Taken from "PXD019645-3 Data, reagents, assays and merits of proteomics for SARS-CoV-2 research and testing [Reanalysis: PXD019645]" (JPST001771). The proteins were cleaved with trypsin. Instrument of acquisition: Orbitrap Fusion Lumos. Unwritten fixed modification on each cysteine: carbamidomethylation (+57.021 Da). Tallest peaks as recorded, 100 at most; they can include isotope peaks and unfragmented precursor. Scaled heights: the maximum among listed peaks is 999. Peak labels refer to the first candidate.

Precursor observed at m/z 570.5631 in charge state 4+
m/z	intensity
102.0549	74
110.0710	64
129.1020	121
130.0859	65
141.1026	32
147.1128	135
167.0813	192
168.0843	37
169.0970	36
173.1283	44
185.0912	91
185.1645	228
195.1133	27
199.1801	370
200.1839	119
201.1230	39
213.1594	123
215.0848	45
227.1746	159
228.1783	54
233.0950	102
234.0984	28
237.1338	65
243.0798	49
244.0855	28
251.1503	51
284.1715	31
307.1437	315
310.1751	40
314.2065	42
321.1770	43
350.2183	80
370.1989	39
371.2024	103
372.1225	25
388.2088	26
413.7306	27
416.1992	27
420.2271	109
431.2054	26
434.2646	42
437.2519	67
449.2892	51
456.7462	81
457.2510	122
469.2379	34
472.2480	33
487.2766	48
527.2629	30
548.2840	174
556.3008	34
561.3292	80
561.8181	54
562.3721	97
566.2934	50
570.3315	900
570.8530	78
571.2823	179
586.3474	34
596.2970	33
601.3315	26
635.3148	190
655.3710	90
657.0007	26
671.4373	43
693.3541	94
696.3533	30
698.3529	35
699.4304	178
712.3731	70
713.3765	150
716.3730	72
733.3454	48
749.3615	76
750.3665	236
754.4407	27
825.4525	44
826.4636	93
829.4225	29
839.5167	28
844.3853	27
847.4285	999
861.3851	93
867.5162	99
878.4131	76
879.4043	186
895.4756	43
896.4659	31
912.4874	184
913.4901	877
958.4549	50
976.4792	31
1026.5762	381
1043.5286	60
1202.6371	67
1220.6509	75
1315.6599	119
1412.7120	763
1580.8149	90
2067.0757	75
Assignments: 147.1128 -> y1+ +K, 321.1770 -> y3+ +SS, 596.2970 -> y5+ +FQ, 693.3541 -> y6+ +P, 750.3665 -> y7+ +G, 847.4285 -> y8+ +P, 976.4792 -> y9+ +E, 1315.6599 -> y12+ +PNK, 1412.7120 -> y13+ +P, 1580.8149 -> y15+ +PA, 2067.0757 -> y19+, 213.1594 -> b2+ +IV, 449.2892 -> b4+ +VH, 562.3721 -> b5+ +L, 699.4304 -> b6+ +H, 350.2183 -> b6++, 867.5162 -> b8+ +PA, 434.2646 -> b8++, 129.1020 -> y1-H2O+, 130.0859 -> y1-NH3+, 733.3454 -> y7-NH3+, 829.4225 -> y8-H2O+, 958.4549 -> y9-H2O+, 698.3529 -> y13-NH3++, 185.1645 -> a2+, 671.4373 -> a6+, 388.2088 -> internal-HLH, 437.2519 -> internal-PPNK, 469.2379 -> internal-PNKE, 487.2766 -> internal-VHLH, 527.2629 -> internal-PGPFQ, 566.2934 -> internal-PPNKE, 102.0549 -> imm(E), 110.0710 -> imm(H)
ID: IVVHLHPAPPNKEPGPFQSSK
Certainty: very strong
Formula: C105H163N29O28; Calculated monoisotopic mass: 2278.2222 Da; Precursor mass error: +0.5 ppm; Backbone bonds with an ion: 13 of 20; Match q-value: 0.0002; Order not shown by the fragments: I1-V2, V3-H4, P7-A8, P10-K12, F17-Q18